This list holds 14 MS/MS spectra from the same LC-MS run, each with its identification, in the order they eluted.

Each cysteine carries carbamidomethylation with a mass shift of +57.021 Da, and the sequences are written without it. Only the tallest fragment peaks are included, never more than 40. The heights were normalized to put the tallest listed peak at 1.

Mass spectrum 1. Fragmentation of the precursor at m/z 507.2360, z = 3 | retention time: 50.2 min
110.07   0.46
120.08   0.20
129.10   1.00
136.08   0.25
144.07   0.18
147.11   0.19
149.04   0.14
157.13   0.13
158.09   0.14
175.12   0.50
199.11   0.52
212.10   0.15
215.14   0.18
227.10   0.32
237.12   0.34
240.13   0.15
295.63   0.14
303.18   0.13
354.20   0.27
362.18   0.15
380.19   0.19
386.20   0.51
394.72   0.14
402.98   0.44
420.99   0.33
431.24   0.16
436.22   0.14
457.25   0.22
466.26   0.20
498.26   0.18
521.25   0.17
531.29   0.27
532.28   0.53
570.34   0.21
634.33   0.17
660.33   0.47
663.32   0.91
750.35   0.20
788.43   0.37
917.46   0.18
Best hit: DTQNNQGVMTQQR (confidence 90%)
Calculated monoisotopic mass: 1518.6845 Da | Bond coverage: 5 of 12 | Protein match: Aminopeptidase (TRIADDRAFT_63982, B3S0G5) | Stretches of unproven order: D1-V8
Annotation:
158.09 y1-NH3
175.12 y1
303.18 y2
431.24 y3
532.28 y4
663.32 y5

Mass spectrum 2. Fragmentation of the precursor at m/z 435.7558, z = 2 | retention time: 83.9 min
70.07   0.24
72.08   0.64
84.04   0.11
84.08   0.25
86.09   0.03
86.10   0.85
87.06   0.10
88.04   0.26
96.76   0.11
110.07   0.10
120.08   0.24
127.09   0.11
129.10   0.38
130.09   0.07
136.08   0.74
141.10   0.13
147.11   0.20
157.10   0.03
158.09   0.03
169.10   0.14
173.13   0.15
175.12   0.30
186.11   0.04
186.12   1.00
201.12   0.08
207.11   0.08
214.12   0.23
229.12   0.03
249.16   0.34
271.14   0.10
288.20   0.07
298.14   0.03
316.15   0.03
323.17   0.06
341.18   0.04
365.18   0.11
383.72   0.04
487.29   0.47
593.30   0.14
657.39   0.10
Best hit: NVGIPGSVK (confidence 95%)
Calculated monoisotopic mass: 869.4971 Da | Bond coverage: 4 of 8 | Protein match: PRKCA-binding protein (TRIADDRAFT_53974, B3RMJ9) | Stretches of unproven order: N1-V2, P5-V8
Annotation:
70.07 immonium P
72.08 immonium V
84.08 immonium K-NH3
86.10 immonium L/I
87.06 a1
129.10 y1-H2O
130.09 y1-NH3
147.11 y1
157.10 internal VG
186.12 a2
214.12 b2
271.14 b3
341.18 internal PGSV
487.29 y5
657.39 y7

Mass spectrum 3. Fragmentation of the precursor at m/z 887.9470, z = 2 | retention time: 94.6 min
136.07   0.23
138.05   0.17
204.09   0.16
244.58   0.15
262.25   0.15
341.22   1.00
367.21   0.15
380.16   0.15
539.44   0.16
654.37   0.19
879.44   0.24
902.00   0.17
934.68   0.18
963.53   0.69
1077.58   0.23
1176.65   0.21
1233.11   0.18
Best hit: FSYSNVNPGRPNTPPK (confidence 90%)
Calculated monoisotopic mass: 1773.8798 Da | Bond coverage: 4 of 15 | Protein match: Serine/threonine-protein phosphatase (TRIADDRAFT_30170, B3S6H7) | Stretches of unproven order: F1-N5, P8-T13, P14-K16
Annotation:
136.07 immonium Y
341.22 y3
380.16 b3-H2O
879.44 precursor-NH3^2
963.53 y9
1077.58 y10
1176.65 y11

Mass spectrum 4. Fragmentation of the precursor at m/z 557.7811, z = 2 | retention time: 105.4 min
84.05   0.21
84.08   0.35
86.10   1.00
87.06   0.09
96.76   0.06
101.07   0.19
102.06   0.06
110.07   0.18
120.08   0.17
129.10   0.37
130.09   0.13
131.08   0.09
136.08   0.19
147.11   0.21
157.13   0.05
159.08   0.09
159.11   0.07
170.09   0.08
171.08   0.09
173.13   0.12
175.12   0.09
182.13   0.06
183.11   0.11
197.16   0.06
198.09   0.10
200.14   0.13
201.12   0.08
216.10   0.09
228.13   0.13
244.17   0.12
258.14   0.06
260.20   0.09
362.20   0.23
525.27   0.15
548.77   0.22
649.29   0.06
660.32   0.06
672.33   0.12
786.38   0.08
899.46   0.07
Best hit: QSLNFYGGTK (confidence 99%)
Calculated monoisotopic mass: 1113.5455 Da | Bond coverage: 6 of 9 | Protein match: DOMON domain-containing protein (TRIADDRAFT_64351, B3SB41) | Stretches of unproven order: Q1-S2, G7-T9
Annotation:
84.05 immonium Q-NH3
84.08 immonium K-NH3
86.10 immonium L/I
87.06 immonium N
101.07 a1
120.08 immonium F
129.10 y1-H2O
130.09 y1-NH3
131.08 internal GT-CO
136.08 immonium Y
147.11 y1
159.08 internal GT
173.13 internal SL-CO
183.11 internal SL-H2O
198.09 b2-H2O
200.14 internal LN-CO
201.12 internal SL
216.10 b2
228.13 internal LN
362.20 y4
525.27 y5
548.77 precursor-H2O^2
672.33 y6
786.38 y7
899.46 y8

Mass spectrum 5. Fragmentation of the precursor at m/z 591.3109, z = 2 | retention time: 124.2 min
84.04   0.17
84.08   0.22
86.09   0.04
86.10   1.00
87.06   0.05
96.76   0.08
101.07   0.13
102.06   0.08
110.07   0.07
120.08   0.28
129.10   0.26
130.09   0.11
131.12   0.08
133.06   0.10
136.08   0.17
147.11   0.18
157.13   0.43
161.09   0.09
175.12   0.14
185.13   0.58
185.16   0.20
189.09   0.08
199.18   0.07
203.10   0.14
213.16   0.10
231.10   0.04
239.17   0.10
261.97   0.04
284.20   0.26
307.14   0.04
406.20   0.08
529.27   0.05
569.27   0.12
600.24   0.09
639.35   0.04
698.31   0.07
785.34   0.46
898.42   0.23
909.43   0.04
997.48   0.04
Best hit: ALVISEYGSSR (confidence 99%)
Calculated monoisotopic mass: 1180.6088 Da | Bond coverage: 7 of 10 | Protein match: Inositol-1-monophosphatase (TRIADDRAFT_52515, B3RIZ8) | Stretches of unproven order: A1-L2, G8-S10
Annotation:
84.04 immonium E-H2O
86.10 immonium L/I
102.06 immonium E
136.08 immonium Y
157.13 a2
175.12 y1
185.13 b2
185.16 internal LV-CO
213.16 internal LV
284.20 b3
406.20 y4
569.27 y5
698.31 y6
785.34 y7
898.42 y8
997.48 y9

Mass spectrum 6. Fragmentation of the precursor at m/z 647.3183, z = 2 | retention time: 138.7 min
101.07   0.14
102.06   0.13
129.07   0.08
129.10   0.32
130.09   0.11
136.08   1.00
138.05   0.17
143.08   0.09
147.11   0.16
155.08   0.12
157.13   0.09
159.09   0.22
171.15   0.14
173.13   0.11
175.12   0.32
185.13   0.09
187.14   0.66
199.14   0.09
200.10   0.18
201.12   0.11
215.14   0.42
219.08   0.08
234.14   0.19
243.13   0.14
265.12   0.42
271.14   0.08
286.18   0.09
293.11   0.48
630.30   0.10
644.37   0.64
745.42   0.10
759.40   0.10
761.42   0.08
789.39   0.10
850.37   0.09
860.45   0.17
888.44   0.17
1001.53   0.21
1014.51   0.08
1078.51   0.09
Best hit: YEIEDPGTTIR (confidence 99%)
Calculated monoisotopic mass: 1292.6248 Da | Bond coverage: 5 of 10 | Protein match: CRAL-TRIO domain-containing protein (TRIADDRAFT_29265, B3S554) | Stretches of unproven order: Y1-E2, P6-I10
Annotation:
102.06 immonium E
136.08 immonium Y
155.08 internal PG
175.12 y1
187.14 internal TI-CO
215.14 internal TI
243.13 internal EI
265.12 a2
293.11 b2
644.37 y6
759.40 y7
888.44 y8
1001.53 y9

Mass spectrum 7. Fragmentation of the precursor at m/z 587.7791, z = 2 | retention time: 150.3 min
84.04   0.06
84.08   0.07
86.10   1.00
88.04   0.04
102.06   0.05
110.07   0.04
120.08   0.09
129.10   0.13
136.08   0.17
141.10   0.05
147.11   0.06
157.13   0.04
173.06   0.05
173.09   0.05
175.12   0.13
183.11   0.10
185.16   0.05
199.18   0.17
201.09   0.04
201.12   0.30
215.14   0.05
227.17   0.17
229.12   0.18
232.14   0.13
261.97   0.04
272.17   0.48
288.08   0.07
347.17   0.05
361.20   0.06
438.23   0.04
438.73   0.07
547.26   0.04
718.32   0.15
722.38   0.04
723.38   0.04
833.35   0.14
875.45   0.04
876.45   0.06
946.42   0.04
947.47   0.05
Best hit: LDIDGNGEWR (confidence 99%)
Calculated monoisotopic mass: 1173.5415 Da | Bond coverage: 6 of 9 | Protein match: L-type lectin-like domain-containing protein (TRIADDRAFT_28425, B3S302) | Stretches of unproven order: L1-D2, G5-N6, G7-E8
Annotation:
84.04 immonium E-H2O
86.10 immonium L/I
88.04 immonium D
102.06 immonium E
173.06 internal DG
175.12 y1
201.12 a2
229.12 b2
361.20 y2
547.26 y4
718.32 y6
833.35 y7

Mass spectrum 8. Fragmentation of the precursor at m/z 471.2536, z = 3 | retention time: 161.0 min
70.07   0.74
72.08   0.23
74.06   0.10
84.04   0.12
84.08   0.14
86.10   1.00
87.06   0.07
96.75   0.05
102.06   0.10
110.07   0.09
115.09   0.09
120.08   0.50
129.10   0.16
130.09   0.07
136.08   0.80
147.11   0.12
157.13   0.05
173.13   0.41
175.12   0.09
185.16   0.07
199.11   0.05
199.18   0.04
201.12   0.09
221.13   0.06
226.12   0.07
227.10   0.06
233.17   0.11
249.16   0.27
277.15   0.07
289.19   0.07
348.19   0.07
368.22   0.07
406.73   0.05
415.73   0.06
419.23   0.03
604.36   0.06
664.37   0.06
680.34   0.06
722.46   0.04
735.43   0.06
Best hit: YIAAYPETTLAAK (confidence 99%)
Calculated monoisotopic mass: 1410.7395 Da | Bond coverage: 7 of 12 | Protein match: Aminopeptidase (TRIADDRAFT_63982, B3S0G5) | Stretches of unproven order: Y1-I2, P6-E7, T8-L10
Annotation:
70.07 immonium P
74.06 y1^2
84.04 immonium E-H2O
84.08 immonium K-NH3
86.10 immonium L/I
102.06 immonium E
129.10 y1-H2O
130.09 y1-NH3
136.08 immonium Y
147.11 y1
199.11 internal PE-CO
201.12 y2-NH3
227.10 internal PE
249.16 a2
277.15 b2
289.19 y3
348.19 b3
406.73 y8-H2O^2
415.73 y8^2
419.23 b4
604.36 y6

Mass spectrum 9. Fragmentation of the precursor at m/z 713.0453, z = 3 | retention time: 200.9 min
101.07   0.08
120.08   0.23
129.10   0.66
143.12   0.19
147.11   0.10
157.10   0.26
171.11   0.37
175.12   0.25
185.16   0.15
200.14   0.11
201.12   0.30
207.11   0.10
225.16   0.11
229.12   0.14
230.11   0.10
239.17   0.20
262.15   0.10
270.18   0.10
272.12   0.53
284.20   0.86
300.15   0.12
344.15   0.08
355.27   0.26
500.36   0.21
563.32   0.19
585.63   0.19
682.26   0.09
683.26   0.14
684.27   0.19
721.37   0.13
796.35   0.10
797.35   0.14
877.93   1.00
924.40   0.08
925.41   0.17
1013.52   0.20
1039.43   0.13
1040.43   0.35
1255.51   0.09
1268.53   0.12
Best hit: IGLVPTDSNDRPQEDVIIR (confidence 90%)
Calculated monoisotopic mass: 2136.1175 Da | Bond coverage: 7 of 18 | Protein match: Peptidyl-prolyl cis-trans isomerase (TRIADDRAFT_53271, B3RNS6) | Stretches of unproven order: I1-G2, P5-D7, S8-D10, R11-D15, V16-I18
Annotation:
101.07 immonium Q
143.12 a2
171.11 b2
175.12 y1
270.18 internal GLV
284.20 b3
344.15 internal EDV
500.36 y4
563.32 y9^2
721.37 y12^2
877.93 y15^2

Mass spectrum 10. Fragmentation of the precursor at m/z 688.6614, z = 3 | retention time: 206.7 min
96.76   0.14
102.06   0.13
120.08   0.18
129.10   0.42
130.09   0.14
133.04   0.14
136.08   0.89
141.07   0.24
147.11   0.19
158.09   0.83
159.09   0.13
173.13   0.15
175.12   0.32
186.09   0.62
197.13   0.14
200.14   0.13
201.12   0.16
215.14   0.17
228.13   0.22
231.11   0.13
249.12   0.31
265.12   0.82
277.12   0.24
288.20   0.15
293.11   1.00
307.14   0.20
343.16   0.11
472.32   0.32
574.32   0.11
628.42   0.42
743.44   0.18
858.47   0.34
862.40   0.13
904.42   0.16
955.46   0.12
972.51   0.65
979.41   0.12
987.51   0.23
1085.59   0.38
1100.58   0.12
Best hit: NAAGSLNIDTKDWEELCK (confidence 90%)
Calculated monoisotopic mass: 2062.9630 Da | Bond coverage: 5 of 17 | Protein match: long-chain-fatty-acid--CoA ligase (TRIADDRAFT_36885, B3RIX4) | Stretches of unproven order: N1-A2, G4-K11, D12-L16
Annotation:
102.06 immonium E
129.10 y1-H2O
130.09 y1-NH3
133.04 immonium C(cam)
147.11 y1
158.09 a2
159.09 immonium W
186.09 b2
307.14 y2
343.16 internal NID
904.42 y15^2
979.41 y7
Likely co-fragmented peptide: YEINDDGVAILR, charge 2, m/z 689.35; its peaks: y1 175.12, y2 288.20, b2 293.11, y4 472.32, y6 628.42, y7 743.44, y8 858.47, y9 972.51, y10 1085.59

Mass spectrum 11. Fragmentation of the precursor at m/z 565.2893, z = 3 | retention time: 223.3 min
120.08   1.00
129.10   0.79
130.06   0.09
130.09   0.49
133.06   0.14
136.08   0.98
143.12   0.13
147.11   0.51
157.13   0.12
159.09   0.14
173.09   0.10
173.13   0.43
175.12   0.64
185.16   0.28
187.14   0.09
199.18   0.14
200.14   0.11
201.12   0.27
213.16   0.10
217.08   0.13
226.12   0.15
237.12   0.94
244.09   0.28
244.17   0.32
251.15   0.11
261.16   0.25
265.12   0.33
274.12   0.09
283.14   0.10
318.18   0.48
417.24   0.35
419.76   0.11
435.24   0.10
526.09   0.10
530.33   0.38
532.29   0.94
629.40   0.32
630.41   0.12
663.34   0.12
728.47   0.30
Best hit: TYSWDNAQVVLVGNK (confidence 99%)
Calculated monoisotopic mass: 1692.8471 Da | Bond coverage: 8 of 14 | Protein match: Ras-related protein Rab-3 (TRIADDRAFT_29154, B3S4Y9) | Stretches of unproven order: T1-Y2, S3-Q8
Annotation:
129.10 y1-H2O
130.09 y1-NH3
136.08 immonium Y
147.11 y1
159.09 immonium W
185.16 internal VL-CO
213.16 internal VL
237.12 a2
261.16 y2
265.12 b2
274.12 internal SW
318.18 y3
417.24 y4
530.33 y5
629.40 y6
728.47 y7

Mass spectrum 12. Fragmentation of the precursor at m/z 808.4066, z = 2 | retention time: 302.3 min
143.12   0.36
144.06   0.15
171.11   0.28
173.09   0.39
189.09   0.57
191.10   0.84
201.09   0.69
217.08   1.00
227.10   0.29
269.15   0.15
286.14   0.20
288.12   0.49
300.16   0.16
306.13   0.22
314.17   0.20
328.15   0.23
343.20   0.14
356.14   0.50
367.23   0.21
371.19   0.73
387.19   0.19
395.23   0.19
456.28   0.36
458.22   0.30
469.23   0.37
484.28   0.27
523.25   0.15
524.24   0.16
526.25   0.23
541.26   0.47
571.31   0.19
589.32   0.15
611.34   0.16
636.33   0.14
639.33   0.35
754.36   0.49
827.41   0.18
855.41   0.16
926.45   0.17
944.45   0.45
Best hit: AELGISTPEELGIDTA (confidence 99%)
Calculated monoisotopic mass: 1614.7988 Da | Bond coverage: 8 of 15 | Protein match: Cytochrome c oxidase subunit 5A, mitochondrial (TRIADDRAFT_22356, B3RT21) | Stretches of unproven order: A1-E2, I5-S6, P8-E10, L11-I13, T15-A16
Annotation:
173.09 a2
191.10 y2
201.09 b2
286.14 internal STP
288.12 y3-H2O
300.16 internal ELG
306.13 y3
314.17 b3
328.15 internal TPE
343.20 a4
356.14 internal PEE
371.19 b4
387.19 internal GIDT
458.22 y5-H2O
469.23 internal PEEL
526.25 internal PEELG
571.31 b6
589.32 y6
639.33 internal PEELGI
926.45 y9-H2O
944.45 y9

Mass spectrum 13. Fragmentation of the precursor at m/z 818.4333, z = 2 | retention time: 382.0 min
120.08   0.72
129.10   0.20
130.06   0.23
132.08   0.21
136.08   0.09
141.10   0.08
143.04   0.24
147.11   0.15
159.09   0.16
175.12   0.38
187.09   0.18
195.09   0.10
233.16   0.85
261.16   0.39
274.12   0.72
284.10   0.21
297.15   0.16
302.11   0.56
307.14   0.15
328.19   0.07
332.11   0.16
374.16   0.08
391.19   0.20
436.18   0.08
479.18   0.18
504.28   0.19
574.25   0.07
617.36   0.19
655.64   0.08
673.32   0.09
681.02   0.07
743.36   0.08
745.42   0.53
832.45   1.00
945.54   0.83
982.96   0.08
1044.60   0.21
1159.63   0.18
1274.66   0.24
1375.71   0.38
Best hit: LFTDDVLSGALLTDR (confidence 99%)
Calculated monoisotopic mass: 1634.8516 Da | Bond coverage: 11 of 14 | Protein match: Fatty acid synthase (TRIADDRAFT_31339, B3S912) | Stretches of unproven order: L1-F2, G9-A10, T13-D14
Annotation:
120.08 immonium F
175.12 y1
233.16 a2
261.16 b2
328.19 internal DVL
332.11 internal TDD
391.19 y3
479.18 internal FTDD
504.28 y4
574.25 b5-H2O
617.36 y5
673.32 b6-H2O
745.42 y7
832.45 y8
945.54 y9
1044.60 y10
1159.63 y11
1274.66 y12
1375.71 y13

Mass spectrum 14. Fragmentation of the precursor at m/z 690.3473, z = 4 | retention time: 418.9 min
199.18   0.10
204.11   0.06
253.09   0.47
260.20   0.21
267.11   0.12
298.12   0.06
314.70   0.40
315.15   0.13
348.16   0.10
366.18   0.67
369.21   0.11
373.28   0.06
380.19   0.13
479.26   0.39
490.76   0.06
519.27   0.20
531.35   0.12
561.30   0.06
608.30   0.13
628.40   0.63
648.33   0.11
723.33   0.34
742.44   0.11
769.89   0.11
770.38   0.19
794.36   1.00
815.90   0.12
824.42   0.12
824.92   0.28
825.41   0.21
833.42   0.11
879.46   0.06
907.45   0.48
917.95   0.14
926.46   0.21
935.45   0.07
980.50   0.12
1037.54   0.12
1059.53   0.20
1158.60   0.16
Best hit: DHLIEDALWQLEHVSDDNPSALLK (confidence 99%)
Calculated monoisotopic mass: 2757.3610 Da | Bond coverage: 16 of 23 | Protein match: HECT-type E3 ubiquitin transferase (TRIADDRAFT_32725, B3SBA4) | Stretches of unproven order: D1-H2, Q10-E12, S15-D17, S20-A21, L23-K24
Annotation:
253.09 b2
260.20 y2
267.11 internal EH
314.70 y6^2
315.15 internal WQ
348.16 b3-H2O
366.18 b3
369.21 internal PSAL
373.28 y3
380.19 internal LEH
479.26 b4
531.35 y5
608.30 b5
628.40 y6
648.33 y12^2
723.33 b6
742.44 y7
794.36 b7
824.42 y15-H2O^2
824.92 y15-NH3^2
833.42 y15^2
879.46 a8
907.45 b8
917.95 y16-NH3^2
926.46 y16^2
1059.53 y10
1158.60 y11

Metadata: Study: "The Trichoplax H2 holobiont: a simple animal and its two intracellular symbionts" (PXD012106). The sample originates from Trichoplax sp. H2. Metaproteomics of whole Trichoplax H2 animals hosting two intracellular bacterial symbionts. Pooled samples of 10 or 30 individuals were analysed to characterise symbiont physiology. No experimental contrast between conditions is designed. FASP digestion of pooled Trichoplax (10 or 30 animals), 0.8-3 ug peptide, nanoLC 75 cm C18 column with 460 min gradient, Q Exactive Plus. Recorded for this sample: material: whole animals. Peptides were generated by digestion with trypsin. Fragmentation was carried out by HCD.